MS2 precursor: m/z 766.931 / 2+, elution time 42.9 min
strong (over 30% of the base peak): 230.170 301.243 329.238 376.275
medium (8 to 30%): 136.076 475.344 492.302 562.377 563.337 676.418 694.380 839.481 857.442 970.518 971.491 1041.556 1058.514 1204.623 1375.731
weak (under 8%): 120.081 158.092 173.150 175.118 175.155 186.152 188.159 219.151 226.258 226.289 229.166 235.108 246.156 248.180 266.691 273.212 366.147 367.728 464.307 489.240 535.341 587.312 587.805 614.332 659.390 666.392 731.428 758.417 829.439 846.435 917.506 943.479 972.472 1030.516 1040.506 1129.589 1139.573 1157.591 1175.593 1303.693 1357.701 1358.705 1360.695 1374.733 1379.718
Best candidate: (+229.16)-VYAMYNSVK(+229.16) - 99%
Modified residues: a TMT 6/10/11-plex tag on the N-terminus and a TMT 6/10/11-plex tag on K9
Theoretical neutral mass: 1531.8474 Da
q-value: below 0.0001
Neutral mass: 1531.847 Da
Order taken from the database: none
Marked peaks:
  136.076 imm Y
  230.170 tag ion
  235.108 internal YA
  301.243 a1
  329.238 b1
  366.147 internal YAM
  376.275 y1
  464.307 a2
  475.344 y2
  492.302 b2
  535.341 a3
  562.377 y3
  563.337 b3
  659.390 y4-NH3
  676.418 y4
  694.380 b4
  758.417 parent-NH3 2+
  839.481 y5
  857.442 b5
  970.518 y6
  971.491 b6
  1030.516 a7
  1040.506 b7-H2O
  1041.556 y7
  1058.514 b7
  1129.589 a8
  1139.573 b8-H2O
  1157.591 b8
  1204.623 y8

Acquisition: Source organism: Homo sapiens. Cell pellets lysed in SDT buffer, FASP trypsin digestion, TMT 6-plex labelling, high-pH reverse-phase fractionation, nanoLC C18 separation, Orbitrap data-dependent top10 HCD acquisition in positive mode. Sample conditions: strain: SaOS-2; material: osteosarcoma cells; tmt mix: MST4 overexpression and empty vector control, three replicates each. Digestion of the proteins employed trypsin. The mass spectrometer used was Orbitrap Fusion, with HCD as the fragmentation method.